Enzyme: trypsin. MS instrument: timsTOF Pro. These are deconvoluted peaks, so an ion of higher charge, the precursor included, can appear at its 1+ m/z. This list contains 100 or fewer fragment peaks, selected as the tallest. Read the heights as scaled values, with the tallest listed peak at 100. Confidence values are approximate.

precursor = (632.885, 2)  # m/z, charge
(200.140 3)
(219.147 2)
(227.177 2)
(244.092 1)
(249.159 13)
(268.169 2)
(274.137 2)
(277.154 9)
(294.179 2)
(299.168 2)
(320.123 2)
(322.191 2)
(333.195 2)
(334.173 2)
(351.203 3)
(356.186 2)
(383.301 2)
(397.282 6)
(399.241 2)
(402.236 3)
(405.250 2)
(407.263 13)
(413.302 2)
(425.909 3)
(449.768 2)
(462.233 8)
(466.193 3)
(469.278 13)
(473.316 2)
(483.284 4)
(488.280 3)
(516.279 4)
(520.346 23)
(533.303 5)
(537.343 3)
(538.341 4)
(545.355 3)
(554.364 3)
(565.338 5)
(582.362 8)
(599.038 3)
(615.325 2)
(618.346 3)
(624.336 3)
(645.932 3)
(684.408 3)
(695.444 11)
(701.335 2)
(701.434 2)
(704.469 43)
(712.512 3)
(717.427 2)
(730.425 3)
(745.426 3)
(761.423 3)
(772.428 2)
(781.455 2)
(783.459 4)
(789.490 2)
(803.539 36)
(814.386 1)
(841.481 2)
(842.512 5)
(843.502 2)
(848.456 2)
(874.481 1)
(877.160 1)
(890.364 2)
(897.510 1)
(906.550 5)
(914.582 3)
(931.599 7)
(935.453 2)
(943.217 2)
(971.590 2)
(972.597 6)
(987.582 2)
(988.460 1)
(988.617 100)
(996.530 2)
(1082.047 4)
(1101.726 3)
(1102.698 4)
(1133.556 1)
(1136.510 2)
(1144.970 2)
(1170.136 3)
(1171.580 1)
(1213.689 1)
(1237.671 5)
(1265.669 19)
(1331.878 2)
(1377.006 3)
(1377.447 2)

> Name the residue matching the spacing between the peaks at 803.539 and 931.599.
A residue mass of 128.059, that of glutamine (Q), matches the observed gap of 128.060.

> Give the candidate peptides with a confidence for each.
YLGQVAILLFK
Estimated probability: 0.99
Could also be: none

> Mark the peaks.
227.177 [internal IL], 249.159 [a2], 277.154 [b2], 294.179 [y2], 334.173 [b3], 397.282 [internal VAIL], 407.263 [y3], 462.233 [b4], 520.346 [y4], 704.469 [y6], 717.427 [a7], 745.426 [b7], 803.539 [y7], 841.481 [b8-NH3], 914.582 [y8-NH3], 931.599 [y8], 971.590 [b9], 988.617 [y9]

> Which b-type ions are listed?
b2, b3, b4, b7 and b9.

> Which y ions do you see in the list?
y2, y3, y4, y6, y7, y8 and y9.